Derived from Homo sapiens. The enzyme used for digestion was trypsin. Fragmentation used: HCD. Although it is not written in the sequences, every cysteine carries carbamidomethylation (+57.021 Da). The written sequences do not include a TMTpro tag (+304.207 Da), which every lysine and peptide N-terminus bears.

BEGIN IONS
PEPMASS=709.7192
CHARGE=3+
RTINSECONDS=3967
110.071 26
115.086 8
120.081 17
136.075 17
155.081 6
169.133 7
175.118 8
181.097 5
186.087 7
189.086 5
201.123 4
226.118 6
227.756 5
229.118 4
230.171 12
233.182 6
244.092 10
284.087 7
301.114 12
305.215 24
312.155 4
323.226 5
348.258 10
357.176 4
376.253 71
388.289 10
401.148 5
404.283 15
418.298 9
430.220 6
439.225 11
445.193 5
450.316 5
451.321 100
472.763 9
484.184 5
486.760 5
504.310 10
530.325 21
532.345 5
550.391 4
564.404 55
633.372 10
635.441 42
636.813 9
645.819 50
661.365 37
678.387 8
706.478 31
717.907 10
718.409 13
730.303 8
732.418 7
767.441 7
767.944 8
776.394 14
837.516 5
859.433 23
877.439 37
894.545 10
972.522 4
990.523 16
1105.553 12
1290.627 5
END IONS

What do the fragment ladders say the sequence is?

Precursor m/z = 709.7192, charge = 3+, neutral mass = 2126.136 Da.

y series, read from the C-terminus, beginning at water plus a proton (19.018):
y1 451.321: +432.303 = K(+304.21)
y2 564.404: +113.083 = L/I
y3 635.441: +71.037 = A
y4 706.478: +71.037 = A
y5 837.516: +131.038 = M
y6 894.545: +57.029 = G
Subtract the last y ion from the whole peptide (MH+): 1232.60 = an unassigned stretch

b ladder (N-terminus first), start = proton (1.007):
b1 376.253: +375.246 = A with the terminal +304.21
b3 530.325: +154.072 = perhaps G + P (order unknown)
b4 661.365: +131.040 = M
b5 776.394: +115.029 = a mass that would fit D
b6 877.439: +101.045 = T
b7 990.523: +113.084 = L/I
b8 1105.553: +115.030 = D
b10 1290.627: +185.074 = perhaps A + N, or G + Q (order unknown)

Joining the ladders at b 1105.553 and y 894.545: 128.05 = Q

So far the sequence reads A<gap 154.072>M<gap 115.029>TLDQGMAALK, with masses in place of the unread parts. Each L may be isoleucine.

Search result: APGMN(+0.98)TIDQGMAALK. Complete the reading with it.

Gap 154.072 -> PG (154.074)
Gap 115.029 -> N(+0.98) (115.027)
Calculated mass 2126.136 Da; observed 2126.136 Da.

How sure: 99%
Ion assignments: 155.08 -> PG internal | 186.09 -> QG internal | 201.12 -> ID-CO internal | 229.12 -> ID internal | 244.09 -> DQ internal | 301.11 -> DQG internal | 305.22 -> cleaved tag | 348.26 -> a1 | 357.18 -> IDQ internal | 376.25 -> b1 | 401.15 -> PGMN(+0.98) internal | 445.19 -> N(+0.98)TID internal | 451.32 -> y1 | 530.33 -> b3 | 564.40 -> y2 | 633.37 -> a4 | 635.44 -> y3 | 661.37 -> b4 | 706.48 -> y4 | 776.39 -> b5 | 837.52 -> y5 | 859.43 -> b6-H2O | 877.44 -> b6 | 894.55 -> y6 | 972.52 -> b7-H2O | 990.52 -> b7 | 1105.55 -> b8 | 1290.63 -> b10